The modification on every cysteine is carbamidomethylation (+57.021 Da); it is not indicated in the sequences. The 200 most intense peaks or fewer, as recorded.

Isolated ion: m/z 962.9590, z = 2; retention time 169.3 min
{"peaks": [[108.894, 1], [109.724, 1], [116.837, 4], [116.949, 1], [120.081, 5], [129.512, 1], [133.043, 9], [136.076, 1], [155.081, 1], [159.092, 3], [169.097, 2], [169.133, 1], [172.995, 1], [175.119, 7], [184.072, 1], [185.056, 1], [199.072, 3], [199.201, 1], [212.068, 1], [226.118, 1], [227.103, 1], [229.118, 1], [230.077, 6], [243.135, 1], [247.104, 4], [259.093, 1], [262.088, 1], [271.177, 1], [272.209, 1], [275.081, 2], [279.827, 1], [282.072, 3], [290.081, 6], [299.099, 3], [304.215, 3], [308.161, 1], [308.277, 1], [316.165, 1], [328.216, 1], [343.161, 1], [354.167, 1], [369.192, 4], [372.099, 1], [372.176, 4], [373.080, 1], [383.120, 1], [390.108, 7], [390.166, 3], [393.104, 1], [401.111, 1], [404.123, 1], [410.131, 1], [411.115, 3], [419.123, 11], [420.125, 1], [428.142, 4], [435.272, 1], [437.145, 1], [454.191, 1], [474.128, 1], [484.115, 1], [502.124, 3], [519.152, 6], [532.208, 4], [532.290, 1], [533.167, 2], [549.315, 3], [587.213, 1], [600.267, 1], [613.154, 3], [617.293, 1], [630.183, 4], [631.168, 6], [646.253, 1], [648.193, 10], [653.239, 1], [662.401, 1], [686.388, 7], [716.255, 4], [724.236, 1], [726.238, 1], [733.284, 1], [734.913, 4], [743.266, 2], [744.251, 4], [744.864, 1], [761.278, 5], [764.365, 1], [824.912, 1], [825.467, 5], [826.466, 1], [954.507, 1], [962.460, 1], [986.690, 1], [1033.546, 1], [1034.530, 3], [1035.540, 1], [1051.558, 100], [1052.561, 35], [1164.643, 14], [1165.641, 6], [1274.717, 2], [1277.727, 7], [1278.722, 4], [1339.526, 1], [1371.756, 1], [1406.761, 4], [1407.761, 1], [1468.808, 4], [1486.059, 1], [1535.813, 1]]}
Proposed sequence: DNCEELIPEYLNFIR [0.99]
Theoretical neutral mass: 1923.9037 Da; Matched intensity: 78%; Cleavages seen: 12 of 14; Termini: one end was not made by the enzyme; Residues the ladder does not order: D1-N2, F13-I14
Fragment annotation: imm(F) 120.081; imm(C(cam)) 133.043; imm(Y) 136.076; y1+ 175.119; b2-H2O+ 212.068; internal-PE 227.103; b2+ 230.077; internal-EL 243.135; internal-EE 259.093; internal-CE-CO 262.088; y2-NH3+ 271.177; internal-NC 275.081; internal-CE 290.081; internal-EEL-H2O 354.167; b3-H2O+ 372.099; internal-EEL 372.176; b3-NH3+ 373.080; b3+ 390.108; internal-PEY 390.166; internal-CEE-H2O 401.111; internal-NCE 404.123; internal-CEE 419.123; internal-CEE iso1 420.125; y3+ 435.272; b4-NH3+ 502.124; b4+ 519.152; internal-CEEL 532.208; y4-NH3+ 532.290; internal-NCEE 533.167; y4+ 549.315; internal-PEYLN 617.293; b5-H2O+ 630.183; b5-NH3+ 631.168; b5+ 648.193; y5+ 662.401; a6+ 733.284; b6-H2O+ 743.266; b6-NH3+ 744.251; b6+ 761.278; internal-PEYLNF 764.365; y6+ 825.467; y6+ iso1 826.466; y7+ 954.507; y8-H2O+ 1033.546; y8-NH3+ 1034.530; y8-NH3+ iso1 1035.540; y8+ 1051.558; y8+ iso1 1052.561; y9+ 1164.643; y9+ iso1 1165.641; y10+ 1277.727; y10+ iso1 1278.722; y11+ 1406.761; y11+ iso1 1407.761; y12+ 1535.813

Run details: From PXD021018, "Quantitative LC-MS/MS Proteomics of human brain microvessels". Source organism: Homo sapiens. Conditions of this sample: material: brain microvessels; extract: tryptic peptides (FASP). The protease used was trypsin. The instrument was Q Exactive HF, and the fragmentation method was HCD.